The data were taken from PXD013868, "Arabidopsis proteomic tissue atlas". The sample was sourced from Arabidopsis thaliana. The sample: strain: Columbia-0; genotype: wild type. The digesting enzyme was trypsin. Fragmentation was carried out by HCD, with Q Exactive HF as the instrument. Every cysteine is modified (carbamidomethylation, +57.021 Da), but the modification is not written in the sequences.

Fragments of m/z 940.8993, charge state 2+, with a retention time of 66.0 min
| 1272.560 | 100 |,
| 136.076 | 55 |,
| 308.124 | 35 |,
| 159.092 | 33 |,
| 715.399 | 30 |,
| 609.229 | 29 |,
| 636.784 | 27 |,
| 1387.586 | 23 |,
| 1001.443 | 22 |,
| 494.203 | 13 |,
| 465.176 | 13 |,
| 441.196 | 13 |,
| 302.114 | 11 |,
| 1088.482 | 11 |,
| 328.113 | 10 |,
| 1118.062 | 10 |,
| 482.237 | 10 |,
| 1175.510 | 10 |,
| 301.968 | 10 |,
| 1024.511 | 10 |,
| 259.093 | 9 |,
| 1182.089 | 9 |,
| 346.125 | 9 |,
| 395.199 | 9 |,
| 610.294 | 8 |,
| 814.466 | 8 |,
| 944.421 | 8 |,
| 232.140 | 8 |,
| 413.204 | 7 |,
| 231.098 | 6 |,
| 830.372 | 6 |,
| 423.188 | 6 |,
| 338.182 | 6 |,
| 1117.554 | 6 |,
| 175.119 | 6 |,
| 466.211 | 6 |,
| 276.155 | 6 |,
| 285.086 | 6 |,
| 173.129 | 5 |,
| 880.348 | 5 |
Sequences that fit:
1. SGYWDPSSGGGGYGASYGR [0.99]
Modified residues: none | Calculated monoisotopic mass: 1879.7762 Da | Backbone bonds with an ion: 12 of 18 | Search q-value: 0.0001 | Observed mass: 1879.784 Da | Stretches of unproven order: S1-Y3, G12-Y13, G14-A15, S16-Y17
Fragment matches:
136.076 → imm. Y
159.092 → imm. W
175.119 → y1
232.140 → y2
302.114 → WD internal
308.124 → b3
465.176 → YWD internal
466.211 → a4
482.237 → y4
494.203 → b4
609.229 → b5
610.294 → y6
636.784 → y14^2
830.372 → y8
880.348 → b8
944.421 → y10
1001.443 → y11
1088.482 → y12
1175.510 → y13
1272.560 → y14
1387.586 → y15